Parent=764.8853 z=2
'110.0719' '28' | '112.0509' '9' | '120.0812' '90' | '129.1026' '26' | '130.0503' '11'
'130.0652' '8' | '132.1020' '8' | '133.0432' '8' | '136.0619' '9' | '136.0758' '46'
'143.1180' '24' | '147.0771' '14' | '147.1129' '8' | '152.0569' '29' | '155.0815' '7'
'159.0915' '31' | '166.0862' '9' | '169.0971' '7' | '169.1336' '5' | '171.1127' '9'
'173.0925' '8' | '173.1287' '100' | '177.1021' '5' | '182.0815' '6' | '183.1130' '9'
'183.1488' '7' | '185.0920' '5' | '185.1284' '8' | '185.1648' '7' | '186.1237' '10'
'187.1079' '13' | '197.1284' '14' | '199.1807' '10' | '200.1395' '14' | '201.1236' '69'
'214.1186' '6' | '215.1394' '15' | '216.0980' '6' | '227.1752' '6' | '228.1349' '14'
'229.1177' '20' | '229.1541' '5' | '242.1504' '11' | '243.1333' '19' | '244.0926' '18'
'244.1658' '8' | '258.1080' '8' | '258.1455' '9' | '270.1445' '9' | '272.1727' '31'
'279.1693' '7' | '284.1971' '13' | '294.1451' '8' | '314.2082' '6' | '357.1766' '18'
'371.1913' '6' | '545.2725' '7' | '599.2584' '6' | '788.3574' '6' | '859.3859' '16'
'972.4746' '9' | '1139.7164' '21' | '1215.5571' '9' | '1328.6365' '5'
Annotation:
| m/z | ion |
|---|---|
| 132.1020 | y1 +L |
| 545.2725 | y4 +HFE |
| 788.3574 | y6 +EN |
| 859.3859 | y7 +A |
| 972.4746 | y8 +L |
| 1215.5571 | y10 +DQ |
| 1328.6365 | y11 +L |
| 201.1236 | b2 +SI |
| 314.2082 | b3 +L |
| 243.1333 | y2-H2O |
| 183.1130 | b2-H2O |
| 173.1287 | a2 |
| 357.1766 | int. LDQ |
| 110.0719 | imm H |
| 120.0812 | imm F |
Match: SILDQLAENHFEL
Assignment confidence: high
Other possibilities: none
Molecular formula: C68H105N17O23 | Monoisotopic mass: 1527.7569 Da | Precursor error: -0.6 ppm | Bond coverage: 7 of 12 | Protein match: Multifunctional protein CAD (Cad, B2RQC6) | Position in protein: 1379-1391 | Organism: Mus musculus | Observed mass: 1527.756 Da

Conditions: This one is from Mus musculus. Sample conditions: strain: NOD; material: pancreatic islets. The peptides result from digestion with trypsin. Instrument | timsTOF. Fragments with a clear isotope pattern were recalculated as singly charged ions.